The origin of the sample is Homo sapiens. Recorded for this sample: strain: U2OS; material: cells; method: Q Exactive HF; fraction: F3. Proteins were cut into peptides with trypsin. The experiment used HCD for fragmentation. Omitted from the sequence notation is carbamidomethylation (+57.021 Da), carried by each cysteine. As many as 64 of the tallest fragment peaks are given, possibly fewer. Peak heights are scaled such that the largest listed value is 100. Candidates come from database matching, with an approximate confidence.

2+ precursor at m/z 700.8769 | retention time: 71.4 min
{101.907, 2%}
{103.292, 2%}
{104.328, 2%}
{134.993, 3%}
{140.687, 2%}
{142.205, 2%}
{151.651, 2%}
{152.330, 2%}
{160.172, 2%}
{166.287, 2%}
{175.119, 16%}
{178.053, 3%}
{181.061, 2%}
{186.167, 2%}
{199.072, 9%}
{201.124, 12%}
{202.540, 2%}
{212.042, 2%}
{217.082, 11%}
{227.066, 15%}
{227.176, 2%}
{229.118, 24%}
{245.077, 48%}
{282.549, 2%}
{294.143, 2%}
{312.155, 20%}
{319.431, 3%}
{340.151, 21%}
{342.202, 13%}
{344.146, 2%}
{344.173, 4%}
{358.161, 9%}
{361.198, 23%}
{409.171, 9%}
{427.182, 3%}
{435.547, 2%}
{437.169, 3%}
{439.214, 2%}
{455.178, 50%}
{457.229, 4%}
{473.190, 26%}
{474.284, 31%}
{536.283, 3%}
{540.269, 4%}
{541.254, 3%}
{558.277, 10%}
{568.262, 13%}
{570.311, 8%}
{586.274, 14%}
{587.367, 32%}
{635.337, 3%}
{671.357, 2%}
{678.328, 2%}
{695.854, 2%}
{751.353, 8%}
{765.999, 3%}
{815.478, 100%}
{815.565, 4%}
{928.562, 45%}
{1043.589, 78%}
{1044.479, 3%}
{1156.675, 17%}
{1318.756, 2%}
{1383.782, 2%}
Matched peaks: y1 +R at 175.119, y2 +W at 361.198, y3 +L at 474.284, y4 +I at 587.367, y6 +ID at 815.478, y7 +L at 928.562, y8 +D at 1043.589, y9 +I at 1156.675, b2 +ED at 245.077, b3 +I at 358.161, b4 +D at 473.190, b5 +L at 586.274, y2-17 at 344.173, b2-18 at 227.066, b3-18 at 340.151, b4-18 at 455.178, b5-18 at 568.262, a2 at 217.082, a5 at 558.277, internal-DI-28 at 201.124, internal-LI at 227.176, internal-DI at 229.118, internal-IDL at 342.202, internal-DID at 344.146, internal-DIDL at 457.229
Peptide matches:
  EDIDLIDILWR, probability 99%
Calculated mass: 1399.7347 Da
Explained intensity: 82%
Protein match: Endoplasmic reticulum membrane sensor NFE2L1 (NFE2L1, Q14494)
Taxon: Homo sapiens
Observed mass: 1399.739 Da
Order not shown by the fragments: E1-D2, I6-D7